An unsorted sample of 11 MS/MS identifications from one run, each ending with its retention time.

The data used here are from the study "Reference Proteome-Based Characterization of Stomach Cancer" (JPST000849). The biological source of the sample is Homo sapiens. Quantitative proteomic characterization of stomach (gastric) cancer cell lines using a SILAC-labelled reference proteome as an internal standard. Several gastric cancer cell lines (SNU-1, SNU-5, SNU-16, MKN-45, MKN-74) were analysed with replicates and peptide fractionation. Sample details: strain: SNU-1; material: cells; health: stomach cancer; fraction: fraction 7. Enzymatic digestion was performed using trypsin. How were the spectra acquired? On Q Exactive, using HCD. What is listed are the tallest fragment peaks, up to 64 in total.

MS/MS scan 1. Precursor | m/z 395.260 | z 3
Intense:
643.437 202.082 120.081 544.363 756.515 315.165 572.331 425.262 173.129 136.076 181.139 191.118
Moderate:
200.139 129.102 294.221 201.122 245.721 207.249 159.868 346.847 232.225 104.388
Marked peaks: 181.139: y(1)+ +R[+6.0201], 294.221: y(2)+ +L, 544.363: y(4)+ +LH, 643.437: y(5)+ +V, 756.515: y(6)+ +I, 201.122: b(2)+ +IS, 315.165: b(3)+ +N, 173.129: a(2)+, 202.082: int. SN
Peptide matches:
- ISNLIVLHLR[+6.0201]	very high
RT (min): 82.7

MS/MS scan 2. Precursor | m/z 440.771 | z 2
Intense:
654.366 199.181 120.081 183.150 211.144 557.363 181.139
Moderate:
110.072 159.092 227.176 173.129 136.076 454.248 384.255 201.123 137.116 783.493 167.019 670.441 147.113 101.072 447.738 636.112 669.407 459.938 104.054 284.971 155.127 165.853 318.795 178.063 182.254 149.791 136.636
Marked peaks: 181.139: y(1)+ +R[+6.0201], 454.248: y(3)+ +WS, 654.366: y(5)+ +SI, 227.176: b(2)+ +LI, 199.181: a(2)+, 159.092: immonium W
Peptide matches:
- LISIWSR[+6.0201]	high
RT (min): 73.1

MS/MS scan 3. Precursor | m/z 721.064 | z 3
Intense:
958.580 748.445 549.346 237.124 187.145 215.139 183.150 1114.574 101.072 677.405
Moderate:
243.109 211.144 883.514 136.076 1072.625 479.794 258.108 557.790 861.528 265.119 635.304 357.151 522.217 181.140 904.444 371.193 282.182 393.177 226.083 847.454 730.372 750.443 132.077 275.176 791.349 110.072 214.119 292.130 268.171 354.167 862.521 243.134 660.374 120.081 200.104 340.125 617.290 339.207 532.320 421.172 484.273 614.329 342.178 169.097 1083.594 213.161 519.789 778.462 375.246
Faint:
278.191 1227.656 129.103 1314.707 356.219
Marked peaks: 181.140: y(1)+ +R[+6.0201], 268.171: y(2)+ +S, 339.207: y(3)+ +A, 549.346: y(5)+ +PL, 275.176: y(5)++, 677.405: y(6)+ +Q, 748.445: y(7)+ +A, 861.528: y(8)+ +I, 958.580: y(9)+ +P, 479.794: y(9)++, 1072.625: y(10)+ +N, 265.119: b(2)+ +TY, 393.177: b(3)+ +Q, 522.217: b(4)+ +E, 635.304: b(5)+ +L, 847.454: b(7)+ +LV, 532.320: y(5)-NH3+, 660.374: y(6)-NH3+, 617.290: b(5)-H2O+, 730.372: b(6)-H2O+, 237.124: a(2)+, 183.150: int. PI-CO, 200.104: int. AQ, 211.144: int. PI, 213.161: int. LV, 214.119: int. VN, 215.139: int. EL-CO, 243.109: int. NQ, 243.134: int. EL, 258.108: int. QE, 282.182: int. PIA, 292.130: int. YQ, 342.178: int. VNQ, 356.219: int. ELL, 357.151: int. NQN, 371.193: int. QEL, 421.172: int. YQE, 101.072: immonium Q, 136.076: immonium Y
Peptide matches:
- TYQELLVNQNPIAQPLASR[+6.0201]	very high
RT (min): 88.4

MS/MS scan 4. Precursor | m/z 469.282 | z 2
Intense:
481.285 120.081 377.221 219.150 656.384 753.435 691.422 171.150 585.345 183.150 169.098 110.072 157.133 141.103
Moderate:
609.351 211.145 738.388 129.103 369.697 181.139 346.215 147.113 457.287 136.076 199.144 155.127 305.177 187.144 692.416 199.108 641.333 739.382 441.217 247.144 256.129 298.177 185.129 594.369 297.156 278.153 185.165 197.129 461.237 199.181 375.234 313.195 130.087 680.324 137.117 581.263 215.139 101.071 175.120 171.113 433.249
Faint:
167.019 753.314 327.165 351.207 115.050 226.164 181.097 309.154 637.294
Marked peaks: 181.139: y(1)+ +R[+6.0201], 457.287: y(3)+ +YI, 585.345: y(4)+ +Q, 656.384: y(5)+ +A, 753.435: y(6)+ +P, 377.221: y(6)++, 185.129: b(2)+ +LA, 157.133: a(2)+, 297.156: int. PAQ, 101.071: immonium Q, 136.076: immonium Y
Peptide matches:
- LAPAQYIR[+6.0201]	very high
RT (min): 45.2

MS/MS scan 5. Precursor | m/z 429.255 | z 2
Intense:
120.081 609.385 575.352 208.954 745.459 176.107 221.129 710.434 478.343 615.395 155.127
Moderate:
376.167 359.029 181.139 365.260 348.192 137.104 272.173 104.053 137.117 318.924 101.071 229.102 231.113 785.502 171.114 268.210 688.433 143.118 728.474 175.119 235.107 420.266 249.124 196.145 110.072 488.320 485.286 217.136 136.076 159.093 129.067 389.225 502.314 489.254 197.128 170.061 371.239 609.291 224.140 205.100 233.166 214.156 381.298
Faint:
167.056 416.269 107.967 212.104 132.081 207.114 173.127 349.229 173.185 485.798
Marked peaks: 181.139: y(1)+ +R[+6.0201], 365.260: y(3)+ +AL, 478.343: y(4)+ +L, 609.385: y(5)+ +M, 710.434: y(6)+ +T, 249.124: b(2)+ +FT, 231.113: b(2)-H2O+, 221.129: a(2)+, 104.053: immonium M, 120.081: immonium F
Peptide matches:
- FTMLALR[+6.0201]	very high
RT (min): 76.7

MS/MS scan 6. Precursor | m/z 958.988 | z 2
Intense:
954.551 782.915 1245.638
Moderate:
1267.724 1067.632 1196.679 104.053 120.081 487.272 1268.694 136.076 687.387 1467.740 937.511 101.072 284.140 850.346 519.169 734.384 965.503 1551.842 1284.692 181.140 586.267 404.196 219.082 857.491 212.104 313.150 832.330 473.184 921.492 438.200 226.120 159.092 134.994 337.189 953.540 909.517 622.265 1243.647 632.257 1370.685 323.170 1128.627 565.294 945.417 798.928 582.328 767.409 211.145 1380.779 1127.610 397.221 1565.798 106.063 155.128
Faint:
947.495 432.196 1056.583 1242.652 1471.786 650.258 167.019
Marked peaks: 155.128: y(1)+ +K[+8.0142], 487.272: y(4)+ +NFA, 687.387: y(6)+ +SI, 857.491: y(8)+ +GL, 954.551: y(9)+ +P, 1067.632: y(10)+ +I, 1196.679: y(11)+ +E, 1267.724: y(12)+ +A, 1380.779: y(13)+ +L, 1551.842: y(16)+ +GGG, 219.082: b(2)+ +SM, 650.258: b(7)+, 850.346: b(9)+ +AE, 937.511: y(9)-NH3+, 473.184: b(6)-CH4SO+, 519.169: b(6)-H2O+, 586.267: b(7)-CH4SO+, 632.257: b(7)-H2O+, 832.330: b(9)-H2O+, 945.417: b(10)-H2O+, 622.265: a(7)+, 211.145: int. IP, 582.328: int. PGLSIN, 104.053: immonium M, 120.081: immonium F
Peptide matches:
- SMM[+15.9949]GGGLAEIPGLSINFAK[+8.0142]	high
- SM[+15.9949]MGGGLAEIPGLSINFAK[+8.0142]	very low
RT (min): 97.1

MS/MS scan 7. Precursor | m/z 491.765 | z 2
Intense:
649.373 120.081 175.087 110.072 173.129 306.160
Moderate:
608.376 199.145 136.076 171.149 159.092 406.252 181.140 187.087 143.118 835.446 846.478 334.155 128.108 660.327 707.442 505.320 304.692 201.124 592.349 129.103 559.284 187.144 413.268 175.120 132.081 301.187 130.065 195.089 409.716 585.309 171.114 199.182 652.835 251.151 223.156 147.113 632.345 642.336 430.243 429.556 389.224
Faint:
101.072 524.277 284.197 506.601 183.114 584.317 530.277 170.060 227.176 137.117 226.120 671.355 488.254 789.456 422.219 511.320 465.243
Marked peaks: 181.140: y(1)+ +R[+6.0201], 406.252: y(4)+ +GPA, 505.320: y(5)+ +V, 592.349: y(6)+ +S, 649.373: y(7)+ +G, 835.446: y(8)+ +W, 334.155: b(2)+ +FW, 389.224: y(4)-NH3+, 632.345: y(7)-NH3+, 409.716: y(8)-NH3++, 306.160: a(2)+, 226.120: int. GPA, 120.081: immonium F, 159.092: immonium W
Peptide matches:
- FWGSVGPAR[+6.0201]	very high
RT (min): 54.2

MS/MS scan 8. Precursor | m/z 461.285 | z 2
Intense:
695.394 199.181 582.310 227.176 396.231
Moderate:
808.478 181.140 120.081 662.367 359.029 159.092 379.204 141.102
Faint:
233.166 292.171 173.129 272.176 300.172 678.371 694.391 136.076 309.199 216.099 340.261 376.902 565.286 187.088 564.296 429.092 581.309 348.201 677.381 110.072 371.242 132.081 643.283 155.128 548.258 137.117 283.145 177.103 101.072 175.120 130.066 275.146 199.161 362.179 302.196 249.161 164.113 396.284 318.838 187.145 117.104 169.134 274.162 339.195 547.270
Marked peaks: 181.140: y(1)+ +R[+6.0201], 309.199: y(2)+ +Q, 396.231: y(3)+ +S, 582.310: y(4)+ +W, 695.394: y(5)+ +L, 348.201: y(5)++, 808.478: y(6)+ +L, 227.176: b(2)+ +LL, 340.261: b(3)+ +L, 164.113: y(1)-NH3+, 292.171: y(2)-NH3+, 379.204: y(3)-NH3+, 564.296: y(4)-H2O+, 565.286: y(4)-NH3+, 283.145: y(4)-NH3++, 677.381: y(5)-H2O+, 678.371: y(5)-NH3+, 339.195: y(5)-H2O++, 199.181: a(2)+, 216.099: int. SQ, 272.176: int. LW-CO, 300.172: int. LW, 101.072: immonium Q, 159.092: immonium W
Peptide matches:
- LLLWSQR[+6.0201]	very high
RT (min): 72.5

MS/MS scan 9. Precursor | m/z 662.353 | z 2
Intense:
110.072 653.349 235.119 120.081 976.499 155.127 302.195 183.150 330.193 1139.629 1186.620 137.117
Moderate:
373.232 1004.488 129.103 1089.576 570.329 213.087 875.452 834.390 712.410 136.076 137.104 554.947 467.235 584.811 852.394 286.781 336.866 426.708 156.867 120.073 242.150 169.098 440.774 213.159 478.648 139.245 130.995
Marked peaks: 155.127: y(1)+ +K[+8.0142], 302.195: y(2)+ +F, 373.232: y(3)+ +A, 875.452: y(9)+, 976.499: y(10)+ +T, 1089.576: y(11)+ +L, 1186.620: y(12)+ +P, 235.119: b(2)+ +HP, 852.394: b(9)+, 426.708: b(9)++, 137.117: y(1)-H2O+, 584.811: y(12)-H2O++, 330.193: b(3)-H2O+, 834.390: b(9)-H2O+, 467.235: b(10)-H2O++, 1004.488: b(11)-H2O+, 653.349: parent-H2O++, 110.072: immonium H, 120.081: immonium F
Peptide matches:
- HPLTGGGMTVAFK[+8.0142]	very high
RT (min): 53.6

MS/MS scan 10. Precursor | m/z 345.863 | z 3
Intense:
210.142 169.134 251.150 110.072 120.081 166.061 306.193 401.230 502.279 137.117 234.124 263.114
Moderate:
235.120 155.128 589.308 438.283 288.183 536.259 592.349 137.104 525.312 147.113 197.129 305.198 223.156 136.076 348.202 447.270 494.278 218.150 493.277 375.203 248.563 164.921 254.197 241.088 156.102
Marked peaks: 155.128: y(1)+ +K[+8.0142], 254.197: y(2)+ +V, 401.230: y(3)+ +M[+15.9949], 502.279: y(4)+ +T, 589.308: y(5)+ +S, 251.150: b(2)+ +IH, 348.202: b(3)+ +P, 447.270: b(4)+ +V, 137.117: y(1)-H2O+, 438.283: y(4)-CH4SO+, 525.312: y(5)-CH4SO+, 223.156: a(2)+, 110.072: immonium H
Peptide matches:
- IHPVSTM[+15.9949]VK[+8.0142]	very high
RT (min): 16.8

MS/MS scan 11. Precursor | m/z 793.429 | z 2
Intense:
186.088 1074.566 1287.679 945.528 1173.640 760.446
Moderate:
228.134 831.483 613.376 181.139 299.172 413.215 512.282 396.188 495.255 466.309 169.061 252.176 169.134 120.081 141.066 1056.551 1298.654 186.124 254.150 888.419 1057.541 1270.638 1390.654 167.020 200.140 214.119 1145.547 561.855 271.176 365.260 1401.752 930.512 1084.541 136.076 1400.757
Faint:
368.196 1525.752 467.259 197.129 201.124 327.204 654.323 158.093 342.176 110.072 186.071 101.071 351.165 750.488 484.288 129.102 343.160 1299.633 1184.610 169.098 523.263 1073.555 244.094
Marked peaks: 181.139: y(1)+ +R[+6.0201], 252.176: y(2)+ +A, 365.260: y(3)+ +L, 466.309: y(4)+ +T, 613.376: y(5)+ +F, 760.446: y(6)+ +F, 831.483: y(7)+ +A, 945.528: y(8)+ +N, 1074.566: y(9)+ +E, 1173.640: y(10)+ +V, 1287.679: y(11)+ +N, 1400.757: y(12)+ +I, 186.088: b(2)+ +AN, 299.172: b(3)+ +I, 413.215: b(4)+ +N, 512.282: b(5)+ +V, 1056.551: y(9)-H2O+, 1057.541: y(9)-NH3+, 169.061: b(2)-NH3+, 396.188: b(4)-NH3+, 495.255: b(5)-NH3+, 158.093: a(2)+, 271.176: a(3)+, 484.288: a(5)+, 186.124: int. NV-CO, 200.140: int. NI-CO, 214.119: int. NV, 228.134: int. NI, 244.094: int. EN, 327.204: int. INV, 342.176: int. NIN, 343.160: int. NVE, 120.081: immonium F, 1401.752: y(12)+ 13C
Peptide matches:
- ANINVENAFFTLAR[+6.0201]	very high
RT (min): 93.9